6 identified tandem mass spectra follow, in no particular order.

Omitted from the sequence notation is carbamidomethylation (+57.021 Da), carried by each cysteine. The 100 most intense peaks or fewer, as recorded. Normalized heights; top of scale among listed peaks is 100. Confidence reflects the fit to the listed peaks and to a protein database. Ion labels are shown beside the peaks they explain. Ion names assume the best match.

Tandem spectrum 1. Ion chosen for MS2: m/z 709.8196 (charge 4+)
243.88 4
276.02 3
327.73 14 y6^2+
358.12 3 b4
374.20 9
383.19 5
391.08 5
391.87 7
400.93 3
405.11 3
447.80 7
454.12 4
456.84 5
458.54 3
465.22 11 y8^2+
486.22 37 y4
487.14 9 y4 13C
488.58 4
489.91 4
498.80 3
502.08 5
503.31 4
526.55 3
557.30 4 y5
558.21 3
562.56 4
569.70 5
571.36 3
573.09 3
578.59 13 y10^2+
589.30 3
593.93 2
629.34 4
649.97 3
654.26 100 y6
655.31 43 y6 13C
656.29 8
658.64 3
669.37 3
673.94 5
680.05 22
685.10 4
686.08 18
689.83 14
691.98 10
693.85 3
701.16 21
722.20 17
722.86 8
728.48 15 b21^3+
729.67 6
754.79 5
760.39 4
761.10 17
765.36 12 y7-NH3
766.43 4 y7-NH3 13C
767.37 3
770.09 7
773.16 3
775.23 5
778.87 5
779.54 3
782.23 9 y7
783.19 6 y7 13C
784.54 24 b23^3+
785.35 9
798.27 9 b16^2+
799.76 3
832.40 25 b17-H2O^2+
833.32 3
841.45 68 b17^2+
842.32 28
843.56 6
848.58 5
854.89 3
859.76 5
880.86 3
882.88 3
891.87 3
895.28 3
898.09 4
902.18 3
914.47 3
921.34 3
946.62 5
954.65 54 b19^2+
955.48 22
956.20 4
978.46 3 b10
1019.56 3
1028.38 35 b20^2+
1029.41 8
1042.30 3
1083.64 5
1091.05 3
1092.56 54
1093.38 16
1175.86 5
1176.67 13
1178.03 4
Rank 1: NGADHLLADAYSGHDGSPEM[Oxidation]QPAPQNK (99%)
Theoretical neutral mass: 2835.2518 Da; Matched intensity: 48%; Cleavages seen: 9 of 26

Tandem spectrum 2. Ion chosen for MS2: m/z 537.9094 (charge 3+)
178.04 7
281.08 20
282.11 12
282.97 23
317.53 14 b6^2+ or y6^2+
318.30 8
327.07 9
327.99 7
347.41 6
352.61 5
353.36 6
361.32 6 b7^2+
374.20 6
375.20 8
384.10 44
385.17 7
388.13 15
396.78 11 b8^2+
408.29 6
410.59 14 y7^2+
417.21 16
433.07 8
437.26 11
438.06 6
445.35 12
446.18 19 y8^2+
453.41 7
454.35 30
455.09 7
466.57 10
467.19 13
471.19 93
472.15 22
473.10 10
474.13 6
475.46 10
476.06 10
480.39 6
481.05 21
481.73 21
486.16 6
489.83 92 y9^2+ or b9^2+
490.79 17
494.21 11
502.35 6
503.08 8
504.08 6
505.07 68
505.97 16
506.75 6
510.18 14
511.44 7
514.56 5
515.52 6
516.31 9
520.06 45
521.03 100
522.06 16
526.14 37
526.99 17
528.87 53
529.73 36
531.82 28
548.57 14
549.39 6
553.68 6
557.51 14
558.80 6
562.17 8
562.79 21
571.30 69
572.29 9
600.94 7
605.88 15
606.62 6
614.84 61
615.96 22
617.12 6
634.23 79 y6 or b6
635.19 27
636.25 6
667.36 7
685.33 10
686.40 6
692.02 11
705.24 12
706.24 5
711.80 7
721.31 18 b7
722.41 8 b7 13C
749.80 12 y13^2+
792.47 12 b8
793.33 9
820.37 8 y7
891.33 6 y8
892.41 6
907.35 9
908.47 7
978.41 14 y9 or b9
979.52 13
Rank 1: GGPEHRSAWGEADSR (85%)
Theoretical neutral mass: 1610.7186 Da; Matched intensity: 18%; Cleavages seen: 3 of 14

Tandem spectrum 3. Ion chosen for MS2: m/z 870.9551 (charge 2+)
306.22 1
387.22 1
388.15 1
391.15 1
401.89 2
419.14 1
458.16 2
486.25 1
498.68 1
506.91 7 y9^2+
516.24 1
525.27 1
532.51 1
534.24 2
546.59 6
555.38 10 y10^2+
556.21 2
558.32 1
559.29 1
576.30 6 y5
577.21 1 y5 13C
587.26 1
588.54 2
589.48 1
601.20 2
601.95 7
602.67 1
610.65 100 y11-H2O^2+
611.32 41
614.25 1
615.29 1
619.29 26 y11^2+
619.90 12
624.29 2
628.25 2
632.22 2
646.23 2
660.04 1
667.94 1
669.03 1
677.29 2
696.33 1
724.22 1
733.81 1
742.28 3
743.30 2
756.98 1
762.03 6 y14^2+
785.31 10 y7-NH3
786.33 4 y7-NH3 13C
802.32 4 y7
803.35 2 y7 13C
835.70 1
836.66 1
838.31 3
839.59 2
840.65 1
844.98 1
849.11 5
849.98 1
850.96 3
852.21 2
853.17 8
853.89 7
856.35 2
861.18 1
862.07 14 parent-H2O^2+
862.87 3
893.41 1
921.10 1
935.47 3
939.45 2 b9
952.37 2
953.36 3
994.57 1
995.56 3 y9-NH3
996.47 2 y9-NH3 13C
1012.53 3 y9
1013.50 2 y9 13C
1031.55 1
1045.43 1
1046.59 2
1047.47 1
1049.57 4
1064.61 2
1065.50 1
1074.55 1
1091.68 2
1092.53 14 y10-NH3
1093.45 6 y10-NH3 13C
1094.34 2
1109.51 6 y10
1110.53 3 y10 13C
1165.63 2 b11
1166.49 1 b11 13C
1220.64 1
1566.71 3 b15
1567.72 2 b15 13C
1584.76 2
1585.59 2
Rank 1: AFGLDQPPLPETSGRR (99%)
Theoretical neutral mass: 1739.8955 Da; Matched intensity: 56%; Cleavages seen: 7 of 15

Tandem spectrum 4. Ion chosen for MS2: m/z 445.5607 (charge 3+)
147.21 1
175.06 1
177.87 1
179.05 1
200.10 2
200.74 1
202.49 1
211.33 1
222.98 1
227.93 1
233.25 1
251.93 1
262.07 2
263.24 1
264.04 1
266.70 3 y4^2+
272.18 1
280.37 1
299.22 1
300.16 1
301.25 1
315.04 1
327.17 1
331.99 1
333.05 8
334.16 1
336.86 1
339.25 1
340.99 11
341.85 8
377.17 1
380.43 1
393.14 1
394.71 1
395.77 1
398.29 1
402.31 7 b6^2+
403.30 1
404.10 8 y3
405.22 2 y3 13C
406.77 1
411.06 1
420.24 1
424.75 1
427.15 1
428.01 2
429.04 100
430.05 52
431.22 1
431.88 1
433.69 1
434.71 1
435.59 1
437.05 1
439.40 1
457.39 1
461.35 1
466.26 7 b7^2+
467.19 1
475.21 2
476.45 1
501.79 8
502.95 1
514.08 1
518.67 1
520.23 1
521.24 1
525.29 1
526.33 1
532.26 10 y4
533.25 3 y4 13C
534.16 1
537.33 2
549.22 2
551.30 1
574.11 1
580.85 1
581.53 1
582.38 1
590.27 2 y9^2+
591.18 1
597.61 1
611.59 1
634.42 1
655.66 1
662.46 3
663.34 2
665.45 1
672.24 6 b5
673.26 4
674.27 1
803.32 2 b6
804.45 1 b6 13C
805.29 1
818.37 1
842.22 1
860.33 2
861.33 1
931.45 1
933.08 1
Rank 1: RDVWDMKWAK (90%)
Theoretical neutral mass: 1333.6601 Da; Matched intensity: 17%; Cleavages seen: 4 of 9

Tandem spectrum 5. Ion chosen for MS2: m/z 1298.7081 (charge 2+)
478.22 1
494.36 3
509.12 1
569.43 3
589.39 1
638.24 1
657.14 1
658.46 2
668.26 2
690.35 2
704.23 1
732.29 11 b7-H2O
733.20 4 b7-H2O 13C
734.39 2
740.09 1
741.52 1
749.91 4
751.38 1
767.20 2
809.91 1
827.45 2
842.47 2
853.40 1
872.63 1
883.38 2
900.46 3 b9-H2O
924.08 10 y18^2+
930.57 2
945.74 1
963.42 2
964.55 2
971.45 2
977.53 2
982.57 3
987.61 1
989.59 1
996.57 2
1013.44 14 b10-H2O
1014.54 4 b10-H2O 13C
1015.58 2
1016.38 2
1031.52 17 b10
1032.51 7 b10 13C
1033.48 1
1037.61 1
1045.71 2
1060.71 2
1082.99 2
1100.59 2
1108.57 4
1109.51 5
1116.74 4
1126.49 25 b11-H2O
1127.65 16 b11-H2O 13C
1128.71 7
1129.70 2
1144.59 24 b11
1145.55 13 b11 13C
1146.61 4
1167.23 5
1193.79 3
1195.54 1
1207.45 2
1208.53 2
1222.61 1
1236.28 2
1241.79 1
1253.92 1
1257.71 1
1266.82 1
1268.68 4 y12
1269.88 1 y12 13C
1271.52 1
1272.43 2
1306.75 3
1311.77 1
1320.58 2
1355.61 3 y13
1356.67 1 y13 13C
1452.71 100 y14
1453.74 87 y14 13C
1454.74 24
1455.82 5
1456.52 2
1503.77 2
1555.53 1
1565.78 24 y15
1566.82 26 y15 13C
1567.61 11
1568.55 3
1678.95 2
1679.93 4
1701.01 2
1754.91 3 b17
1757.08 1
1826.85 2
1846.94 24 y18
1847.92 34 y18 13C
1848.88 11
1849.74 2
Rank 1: VYTISGEPALLPSPEAEAIELAVVK (99%)
Theoretical neutral mass: 2595.4047 Da; Matched intensity: 69%; Cleavages seen: 6 of 24

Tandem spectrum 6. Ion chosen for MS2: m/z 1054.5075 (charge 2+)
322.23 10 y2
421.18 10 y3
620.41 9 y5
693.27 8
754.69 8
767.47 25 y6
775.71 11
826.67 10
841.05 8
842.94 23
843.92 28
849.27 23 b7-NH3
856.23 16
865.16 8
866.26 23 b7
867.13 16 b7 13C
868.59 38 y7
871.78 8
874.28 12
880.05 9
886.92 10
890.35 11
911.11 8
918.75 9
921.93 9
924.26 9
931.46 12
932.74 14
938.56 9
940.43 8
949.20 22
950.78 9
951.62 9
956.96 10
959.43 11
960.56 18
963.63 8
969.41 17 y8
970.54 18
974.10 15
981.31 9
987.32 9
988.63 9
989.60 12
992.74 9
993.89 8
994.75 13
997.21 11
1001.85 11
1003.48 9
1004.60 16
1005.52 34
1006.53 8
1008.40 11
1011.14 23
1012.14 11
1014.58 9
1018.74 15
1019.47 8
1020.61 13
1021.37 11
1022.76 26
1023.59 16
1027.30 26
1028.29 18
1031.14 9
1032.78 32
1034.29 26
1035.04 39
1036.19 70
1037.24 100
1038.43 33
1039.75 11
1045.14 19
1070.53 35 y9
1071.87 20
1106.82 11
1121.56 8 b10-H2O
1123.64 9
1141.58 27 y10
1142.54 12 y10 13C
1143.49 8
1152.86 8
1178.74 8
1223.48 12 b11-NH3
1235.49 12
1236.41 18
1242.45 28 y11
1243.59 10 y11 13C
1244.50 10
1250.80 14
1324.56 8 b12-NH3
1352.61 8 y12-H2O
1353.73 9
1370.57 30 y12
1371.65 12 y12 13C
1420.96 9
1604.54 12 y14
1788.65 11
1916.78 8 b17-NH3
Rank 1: ENLFSFQTATTTM[Oxidation]QAVFR (99%)
Theoretical neutral mass: 2107.0044 Da; Matched intensity: 24%; Cleavages seen: 11 of 17

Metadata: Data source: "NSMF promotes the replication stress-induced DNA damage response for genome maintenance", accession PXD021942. organism=Homo sapiens. Sample details: strain: HEK293T; material: cell lysate; extract: FLAG-M2 immunoprecipitation, in-gel digest. The sample was digested using trypsin. Measured on Orbitrap Fusion Lumos (CID). MS2 resolution: low (0.5 m/z tolerance).